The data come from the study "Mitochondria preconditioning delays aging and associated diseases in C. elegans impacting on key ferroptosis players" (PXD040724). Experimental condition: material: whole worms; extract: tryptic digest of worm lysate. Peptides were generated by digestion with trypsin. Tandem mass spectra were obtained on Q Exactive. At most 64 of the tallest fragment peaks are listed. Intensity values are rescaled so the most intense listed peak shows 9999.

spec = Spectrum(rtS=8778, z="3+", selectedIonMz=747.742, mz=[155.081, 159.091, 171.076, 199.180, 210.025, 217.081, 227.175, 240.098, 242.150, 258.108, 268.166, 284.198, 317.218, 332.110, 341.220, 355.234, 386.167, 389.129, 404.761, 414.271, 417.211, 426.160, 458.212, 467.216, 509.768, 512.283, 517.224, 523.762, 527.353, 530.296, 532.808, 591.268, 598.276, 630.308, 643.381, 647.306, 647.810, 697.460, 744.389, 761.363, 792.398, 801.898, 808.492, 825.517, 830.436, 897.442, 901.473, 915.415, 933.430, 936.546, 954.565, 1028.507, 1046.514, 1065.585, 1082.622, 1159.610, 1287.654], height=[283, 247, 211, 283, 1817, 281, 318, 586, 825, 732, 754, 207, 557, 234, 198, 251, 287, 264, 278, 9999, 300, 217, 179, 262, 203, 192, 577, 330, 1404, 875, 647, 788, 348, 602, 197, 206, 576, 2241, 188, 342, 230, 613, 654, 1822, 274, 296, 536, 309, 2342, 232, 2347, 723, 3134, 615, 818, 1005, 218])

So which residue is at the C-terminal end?
Lysine [K].

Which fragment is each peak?
internal PG (155.081); internal LL-CO (199.180); b2 (217.081); internal LL (227.175); internal QE-H2O (240.098); internal LQ (242.150); internal QE (258.108); internal IPG (268.166); internal GII (284.198); y3 (317.218); b3 (332.110); internal LLQ (355.234); internal QEQ (386.167); b4 (389.129); y4 (414.271); internal PFTA (417.211); b9-H2O 2+ (458.212); b9 2+ (467.216); b5 (517.224); b10 2+ (523.762); y5 (527.353); internal PFTAL (530.296); y10-H2O 2+ (532.808); internal PFTALL (643.381); y7 (697.460); b15-H2O 2+ (792.398); y8-NH3 (808.492); y8 (825.517); b9-H2O (915.415); b9 (933.430); y9-H2O (936.546); y9 (954.565); b10-H2O (1028.507); b10 (1046.514); y10-NH3 (1065.585); y10 (1082.622); b11 (1159.610); b12 (1287.654)

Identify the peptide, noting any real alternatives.
TDDGKPFTALLQEQGIIPGIK
Est. probability: 99%

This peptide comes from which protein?
Fructose-bisphosphate aldolase 1 (aldo-1, P54216), residues 88 to 108.

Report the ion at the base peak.
m/z: 414.271 | Ion: y4 | Description: the last 4 residues (PGIK), charge 1+